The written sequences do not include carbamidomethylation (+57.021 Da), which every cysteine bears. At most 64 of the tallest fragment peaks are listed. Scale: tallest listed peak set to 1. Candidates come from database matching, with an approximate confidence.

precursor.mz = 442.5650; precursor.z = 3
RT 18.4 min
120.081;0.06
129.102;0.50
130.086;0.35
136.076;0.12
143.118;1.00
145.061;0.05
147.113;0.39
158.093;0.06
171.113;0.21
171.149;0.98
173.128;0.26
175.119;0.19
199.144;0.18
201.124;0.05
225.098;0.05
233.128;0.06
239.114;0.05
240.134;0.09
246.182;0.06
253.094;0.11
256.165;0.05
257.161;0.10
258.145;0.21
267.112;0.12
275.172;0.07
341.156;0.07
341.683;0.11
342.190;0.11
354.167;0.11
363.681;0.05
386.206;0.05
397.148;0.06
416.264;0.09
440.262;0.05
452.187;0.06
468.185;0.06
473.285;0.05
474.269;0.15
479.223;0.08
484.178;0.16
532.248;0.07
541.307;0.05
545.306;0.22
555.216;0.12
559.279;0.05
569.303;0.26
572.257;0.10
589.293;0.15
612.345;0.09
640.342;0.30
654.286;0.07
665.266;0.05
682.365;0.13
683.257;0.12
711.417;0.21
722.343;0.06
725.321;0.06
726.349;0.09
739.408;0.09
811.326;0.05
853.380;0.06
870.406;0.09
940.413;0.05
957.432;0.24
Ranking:
  VVGISGSHDAQQK	almost certain, 99%
Modifications: none
Elemental formula: C55H92N18O20
Theoretical neutral mass: 1324.6735 Da
Matched intensity: 42%
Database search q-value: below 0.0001
Species: Proteus mirabilis
Observed mass: 1324.673 Da
Interpreted peaks:
120.081;0.06 ?
129.102;0.50 y(1)-H2O
130.086;0.35 y(1)-NH3
136.076;0.12 ?
143.118;1.00 ?
145.061;0.05 ?
147.113;0.39 y(1)
158.093;0.06 ?
171.113;0.21 ?
171.149;0.98 a(2)
173.128;0.26 ?
175.119;0.19 ?
199.144;0.18 b(2)
201.124;0.05 ?
225.098;0.05 ?
233.128;0.06 ?
239.114;0.05 ?
240.134;0.09 ?
246.182;0.06 ?
253.094;0.11 ?
256.165;0.05 b(3)
257.161;0.10 y(2)-H2O
258.145;0.21 y(2)-NH3
267.112;0.12 ?
275.172;0.07 y(2)
341.156;0.07 ?
341.683;0.11 ?
342.190;0.11 ?
354.167;0.11 ?
363.681;0.05 y(6)(2+)
386.206;0.05 y(3)-NH3
397.148;0.06 internal GSHD
416.264;0.09 ?
440.262;0.05 ?
452.187;0.06 internal HDAQ
468.185;0.06 ?
473.285;0.05 ?
474.269;0.15 y(4)
479.223;0.08 y(9)(2+)
484.178;0.16 ?
532.248;0.07 ?
541.307;0.05 ?
545.306;0.22 ?
555.216;0.12 ?
559.279;0.05 ?
569.303;0.26 ?
572.257;0.10 ?
589.293;0.15 y(5)
612.345;0.09 ?
640.342;0.30 ?
654.286;0.07 ?
665.266;0.05 ?
682.365;0.13 ?
683.257;0.12 ?
711.417;0.21 ?
722.343;0.06 ?
725.321;0.06 ?
726.349;0.09 y(6)
739.408;0.09 ?
811.326;0.05 ?
853.380;0.06 y(8)-NH3
870.406;0.09 y(8)
940.413;0.05 y(9)-NH3
957.432;0.24 y(9)

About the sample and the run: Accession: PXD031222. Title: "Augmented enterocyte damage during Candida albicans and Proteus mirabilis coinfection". Species listed for the study: Candida albicans and Proteus mirabilis HI4320. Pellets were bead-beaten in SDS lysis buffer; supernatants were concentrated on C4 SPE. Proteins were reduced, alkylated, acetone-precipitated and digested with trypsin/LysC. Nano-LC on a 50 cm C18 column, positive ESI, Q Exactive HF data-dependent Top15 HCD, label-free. Sample conditions: strain: HI4320; medium: KBM cell culture medium; treatment: none (unconditioned medium); time: 5 h. The protein sample was treated with trypsin for digestion. The measurements were made on Q Exactive HF.